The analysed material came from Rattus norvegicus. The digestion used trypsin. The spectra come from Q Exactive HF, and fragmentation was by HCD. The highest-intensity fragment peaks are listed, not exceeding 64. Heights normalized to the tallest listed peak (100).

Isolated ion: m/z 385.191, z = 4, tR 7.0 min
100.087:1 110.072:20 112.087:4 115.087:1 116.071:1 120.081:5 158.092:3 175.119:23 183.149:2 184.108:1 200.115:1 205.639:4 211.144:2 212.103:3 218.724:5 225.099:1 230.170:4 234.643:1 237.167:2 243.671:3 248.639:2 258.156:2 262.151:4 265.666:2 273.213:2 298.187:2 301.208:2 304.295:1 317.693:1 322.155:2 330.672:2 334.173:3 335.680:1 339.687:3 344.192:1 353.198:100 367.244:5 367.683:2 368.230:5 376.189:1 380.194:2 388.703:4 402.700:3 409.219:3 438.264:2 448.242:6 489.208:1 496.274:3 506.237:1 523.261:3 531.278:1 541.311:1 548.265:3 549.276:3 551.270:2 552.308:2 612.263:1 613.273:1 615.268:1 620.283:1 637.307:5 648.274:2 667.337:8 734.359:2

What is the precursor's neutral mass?
Result 1536.735 Da; calc: (m/z − 1.00728) × 4.

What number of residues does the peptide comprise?
Peptide length = 11 residues.

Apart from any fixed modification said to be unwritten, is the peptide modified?
Yes, the peptide carries a TMT 6/10/11-plex tag on the N-terminus.

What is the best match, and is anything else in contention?
1. (+229.16)-AHNDHPNNFSR - 0.99

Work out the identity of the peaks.
m/z 175.119: y1
m/z 262.151: y2
m/z 409.219: y3
m/z 523.261: y4
m/z 637.307: y5
m/z 734.359: y6
m/z 367.683: y6(2+)
m/z 301.208: b1
m/z 438.264: b2
m/z 552.308: b3
m/z 667.337: b4
m/z 334.173: b4(2+)
m/z 402.700: b5(2+)
m/z 158.092: y1-NH3
m/z 506.237: y4-NH3
m/z 620.283: y5-NH3
m/z 273.213: a1
m/z 110.072: imm H
m/z 112.087: imm R-NH3
m/z 120.081: imm F
m/z 230.170: intact tag

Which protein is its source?
Zinc finger, SWIM-type containing 8 (Zswim8, A0A8I6B124), residues 1684 to 1694.